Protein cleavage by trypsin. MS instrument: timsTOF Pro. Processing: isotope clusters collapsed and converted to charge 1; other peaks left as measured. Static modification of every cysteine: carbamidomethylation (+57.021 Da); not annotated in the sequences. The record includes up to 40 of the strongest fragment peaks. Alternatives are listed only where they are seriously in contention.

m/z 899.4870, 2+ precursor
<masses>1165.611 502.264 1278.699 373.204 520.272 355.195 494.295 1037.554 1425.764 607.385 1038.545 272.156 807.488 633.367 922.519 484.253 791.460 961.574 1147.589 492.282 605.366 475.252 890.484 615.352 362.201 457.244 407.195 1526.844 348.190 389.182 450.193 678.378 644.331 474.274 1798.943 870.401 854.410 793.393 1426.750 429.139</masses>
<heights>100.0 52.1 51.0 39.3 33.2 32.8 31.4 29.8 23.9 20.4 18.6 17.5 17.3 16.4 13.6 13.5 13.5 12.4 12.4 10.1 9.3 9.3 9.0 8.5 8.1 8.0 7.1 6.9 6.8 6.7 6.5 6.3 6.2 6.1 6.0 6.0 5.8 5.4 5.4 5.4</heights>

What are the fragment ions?
272.16 b3, 348.19 internal-LSF, 355.20 b4-H2O, 373.20 b4, 492.28 a5, 494.30 y4, 502.26 b5-H2O, 520.27 b5, 605.37 a6, 607.39 y5, 615.35 b6-H2O, 633.37 b6, 807.49 y7, 890.48 precursor-H2O^2, 922.52 y8, 1037.55 y9, 1147.59 y10-H2O, 1165.61 y10, 1278.70 y11, 1425.76 y12

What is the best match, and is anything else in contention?
SAITFIQDDSLLSFLK
Reliability: very strong

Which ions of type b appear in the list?
b3, b4, b5 and b6.